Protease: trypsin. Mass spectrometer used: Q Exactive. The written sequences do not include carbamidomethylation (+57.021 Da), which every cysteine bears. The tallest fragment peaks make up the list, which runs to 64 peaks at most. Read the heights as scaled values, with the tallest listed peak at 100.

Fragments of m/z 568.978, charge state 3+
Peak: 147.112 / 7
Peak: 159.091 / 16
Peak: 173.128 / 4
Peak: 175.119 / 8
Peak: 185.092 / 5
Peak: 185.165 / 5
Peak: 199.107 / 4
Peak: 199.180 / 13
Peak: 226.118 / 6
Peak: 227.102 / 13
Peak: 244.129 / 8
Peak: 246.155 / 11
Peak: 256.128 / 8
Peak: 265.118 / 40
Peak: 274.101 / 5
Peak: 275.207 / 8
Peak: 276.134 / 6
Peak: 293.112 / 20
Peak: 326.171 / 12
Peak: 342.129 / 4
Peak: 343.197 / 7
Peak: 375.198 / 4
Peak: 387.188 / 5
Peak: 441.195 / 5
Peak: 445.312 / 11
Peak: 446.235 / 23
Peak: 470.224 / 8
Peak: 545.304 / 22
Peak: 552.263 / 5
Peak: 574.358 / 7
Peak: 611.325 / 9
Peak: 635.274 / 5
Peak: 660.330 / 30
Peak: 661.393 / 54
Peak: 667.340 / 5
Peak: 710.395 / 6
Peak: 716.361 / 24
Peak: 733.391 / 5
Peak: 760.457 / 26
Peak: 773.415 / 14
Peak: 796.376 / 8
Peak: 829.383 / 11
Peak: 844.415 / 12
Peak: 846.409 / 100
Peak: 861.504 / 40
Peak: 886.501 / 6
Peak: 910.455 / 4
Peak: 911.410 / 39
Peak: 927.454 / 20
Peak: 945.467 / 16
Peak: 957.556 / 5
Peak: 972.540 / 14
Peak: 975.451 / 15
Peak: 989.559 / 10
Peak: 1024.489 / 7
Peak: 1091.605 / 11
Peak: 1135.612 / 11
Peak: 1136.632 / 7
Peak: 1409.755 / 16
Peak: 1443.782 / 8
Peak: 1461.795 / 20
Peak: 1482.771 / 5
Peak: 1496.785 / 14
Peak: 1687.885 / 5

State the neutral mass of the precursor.
Take the m/z, subtract 1.00728, multiply what remains by 3, and you get 1703.912 Da.

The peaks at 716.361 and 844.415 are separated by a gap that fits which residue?
The gap equals 128.054 and corresponds to glutamine (Q), which has a residue mass of 128.059.

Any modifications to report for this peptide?
No modification to report.

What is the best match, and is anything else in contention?
KDPEVFQTVSEGLKK, secure

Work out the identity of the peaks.
147.112 y1; 275.207 y2; 445.312 y4; 574.358 y5; 661.393 y6; 760.457 y7; 861.504 y8; 989.559 y9; 1136.632 y10; 1461.795 y13; 244.129 b2; 470.224 b4; 716.361 b6; 844.415 b7; 945.467 b8; 972.540 y9-NH3; 1443.782 y13-H2O; 226.118 b2-H2O; 227.102 b2-NH3; 552.263 b5-NH3; 927.454 b8-H2O; 274.101 internal-SEG; 326.171 internal-PEV; 342.129 internal-DPE; 387.188 internal-SEGL; 441.195 internal-DPEV